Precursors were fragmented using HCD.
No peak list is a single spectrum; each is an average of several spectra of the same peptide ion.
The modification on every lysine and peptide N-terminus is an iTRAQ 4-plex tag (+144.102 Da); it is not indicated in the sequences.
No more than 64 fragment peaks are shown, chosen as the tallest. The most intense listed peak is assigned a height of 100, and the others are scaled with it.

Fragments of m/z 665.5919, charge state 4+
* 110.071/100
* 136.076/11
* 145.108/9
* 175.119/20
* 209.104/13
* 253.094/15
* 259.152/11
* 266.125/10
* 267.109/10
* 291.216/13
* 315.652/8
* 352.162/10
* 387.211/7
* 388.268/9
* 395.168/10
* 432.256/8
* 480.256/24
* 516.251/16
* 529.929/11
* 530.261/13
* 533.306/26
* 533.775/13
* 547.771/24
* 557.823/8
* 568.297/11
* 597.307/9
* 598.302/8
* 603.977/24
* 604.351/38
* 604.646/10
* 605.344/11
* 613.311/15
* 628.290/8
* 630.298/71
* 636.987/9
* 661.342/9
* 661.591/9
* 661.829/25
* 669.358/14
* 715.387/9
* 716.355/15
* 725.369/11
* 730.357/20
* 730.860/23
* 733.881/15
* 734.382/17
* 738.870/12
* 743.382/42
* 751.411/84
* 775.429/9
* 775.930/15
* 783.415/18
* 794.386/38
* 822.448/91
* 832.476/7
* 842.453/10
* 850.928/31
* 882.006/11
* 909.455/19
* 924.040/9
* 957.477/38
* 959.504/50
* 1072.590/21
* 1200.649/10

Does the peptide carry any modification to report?
No, there is none to report.

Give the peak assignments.
y1+ (175.12), y4+ (432.26), y5+ (533.31), y7+ (751.41), y8+ (822.45), y9+ (959.50), y9++ (480.26), y10+ (1072.59), y11+ (1200.65), y12++ (669.36), y13++ (733.88), y14++ (783.42), y15+++ (568.30), y16++ (909.46), b1+ (259.15), b2+ (387.21), b3+ (516.25), b4+ (630.30), b5+ (743.38), b6+ (842.45), b7+ (957.48), b8++ (547.77), b9++ (597.31), b10++ (661.83), b11++ (730.36), b12++ (794.39), b12+++ (529.93), b13++ (850.93), b14+++ (613.31), b15+++ (636.99), y7-NH3+ (734.38), b5-H2O+ (725.37), a5+ (715.39), p-NH3++++ (661.34), int HA (209.10), int DH (253.09), int HQ (266.13), int EH (267.11), int VDH (352.16), int EHQ (395.17), Imm-H (110.07), cleaved tag (145.11), b12+++ M+1 (530.26), p-NH3++++ M+1 (661.59), b11++ M+1 (730.86)

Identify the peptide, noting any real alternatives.
1. NQENIVDHVEHQLHAFATSGLR (confidence 99%)